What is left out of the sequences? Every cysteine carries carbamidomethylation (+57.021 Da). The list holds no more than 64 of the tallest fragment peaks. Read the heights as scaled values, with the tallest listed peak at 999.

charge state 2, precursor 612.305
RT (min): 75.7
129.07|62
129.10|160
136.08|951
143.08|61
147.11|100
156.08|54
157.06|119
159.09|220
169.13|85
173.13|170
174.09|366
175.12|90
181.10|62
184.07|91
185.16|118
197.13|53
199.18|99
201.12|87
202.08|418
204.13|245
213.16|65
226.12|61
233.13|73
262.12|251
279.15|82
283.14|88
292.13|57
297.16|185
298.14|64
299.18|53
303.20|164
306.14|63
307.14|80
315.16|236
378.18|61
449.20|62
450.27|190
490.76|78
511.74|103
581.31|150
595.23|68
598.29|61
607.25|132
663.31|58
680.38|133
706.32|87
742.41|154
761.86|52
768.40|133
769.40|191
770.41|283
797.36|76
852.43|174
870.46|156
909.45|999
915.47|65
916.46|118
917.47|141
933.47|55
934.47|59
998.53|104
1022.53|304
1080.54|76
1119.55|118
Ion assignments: 147.11 -> y1 +K; 204.13 -> y2 +G; 303.20 -> y3 +V; 450.27 -> y4 +F; 581.31 -> y5 +M; 680.38 -> y6 +V; 852.43 -> y8 +GD; 909.45 -> y9 +G; 1022.53 -> y10 +L; 202.08 -> b2 +NS; 315.16 -> b3 +L; 129.10 -> y1-H2O; 184.07 -> b2-H2O; 297.16 -> b3-H2O; 298.14 -> b3-NH3; 174.09 -> a2; 378.18 -> int(VMF)
Proposed sequence: NSLGGDVMFVGK
Confidence: 99%
Mods: none; Elemental formula: C53H86N14O17S; Calculated mass: 1222.6016 Da; Intensity explained: 42%; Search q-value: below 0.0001; Observed mass: 1222.595 Da; Order not fixed by the main ion series: N1-S2, G5-D6

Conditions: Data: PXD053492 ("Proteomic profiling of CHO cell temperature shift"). Species: Cricetulus griseus. Sample conditions: strain: CHO-K1 (monoclonal antibody producing); material: cells; medium: SFM-II; treatment: temperature shift to 31 °C. Protease: trypsin. The mass spectrometer used was Orbitrap Eclipse, with HCD as the fragmentation method.